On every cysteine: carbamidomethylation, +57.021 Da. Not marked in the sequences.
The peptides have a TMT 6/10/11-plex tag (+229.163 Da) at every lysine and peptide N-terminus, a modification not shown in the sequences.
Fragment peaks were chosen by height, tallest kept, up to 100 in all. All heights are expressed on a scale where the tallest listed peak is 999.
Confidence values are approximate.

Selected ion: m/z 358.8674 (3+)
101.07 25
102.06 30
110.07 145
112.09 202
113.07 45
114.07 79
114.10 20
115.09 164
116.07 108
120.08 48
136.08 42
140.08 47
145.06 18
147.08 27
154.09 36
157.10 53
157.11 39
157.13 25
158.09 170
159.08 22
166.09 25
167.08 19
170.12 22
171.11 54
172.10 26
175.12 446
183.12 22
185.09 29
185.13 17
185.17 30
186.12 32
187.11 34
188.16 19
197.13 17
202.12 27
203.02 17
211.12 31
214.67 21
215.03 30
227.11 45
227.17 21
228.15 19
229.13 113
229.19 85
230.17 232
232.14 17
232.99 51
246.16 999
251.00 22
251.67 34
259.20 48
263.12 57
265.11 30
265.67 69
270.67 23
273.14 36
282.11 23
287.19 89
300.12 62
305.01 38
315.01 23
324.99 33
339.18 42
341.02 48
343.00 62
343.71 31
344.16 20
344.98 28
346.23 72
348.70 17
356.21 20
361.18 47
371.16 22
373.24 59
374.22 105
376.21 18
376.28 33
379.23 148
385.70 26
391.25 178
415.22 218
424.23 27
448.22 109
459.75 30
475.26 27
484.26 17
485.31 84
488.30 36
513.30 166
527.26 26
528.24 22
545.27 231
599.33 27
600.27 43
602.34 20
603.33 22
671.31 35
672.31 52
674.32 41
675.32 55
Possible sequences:
1. GSRPSDAR 99%
Formula: C40[13C]4H76N15[15N]O15; Monoisotopic mass: 1073.5781 Da; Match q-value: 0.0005; From protein: Scaffold attachment factor B1 (Safb, D3YXK2); Residues: 925-932; Observed mass: 1073.580 Da
Fragment matches: {"y2": 246.16, "y1": 175.12, "whole tag": 230.17, "y5": 545.27, "b6(2+)": 415.22, "immonium R-NH3": 112.09, "y1-NH3": 158.09, "b3-NH3": 513.30, "y2-NH3": 229.13, "y4": 448.22, "b2": 374.22, "b1": 287.19, "a2": 346.23, "b3(2+)": 265.67, "int PSD": 300.12, "int PS-CO": 157.10, "a1": 259.20, "y3": 361.18, "y1-H2O": 157.11, "y5(2+)": 273.14, "int PS": 185.09, "y5-H2O": 527.26, "y7-H2O(2+)": 385.70, "int PSD-H2O": 282.11, "y5-NH3": 528.24, "int PSDA": 371.16, "b2-H2O": 356.21, "y3-NH3": 344.16, "y2-H2O": 228.15, "int PS-H2O": 167.08, "b5-H2O(2+)": 348.70}

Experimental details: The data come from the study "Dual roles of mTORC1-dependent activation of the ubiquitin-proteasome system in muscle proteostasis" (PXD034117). Taxon: Mus musculus. The sample: material: skeletal muscle. For digestion, trypsin was used. The spectra were recorded on Q Exactive HF.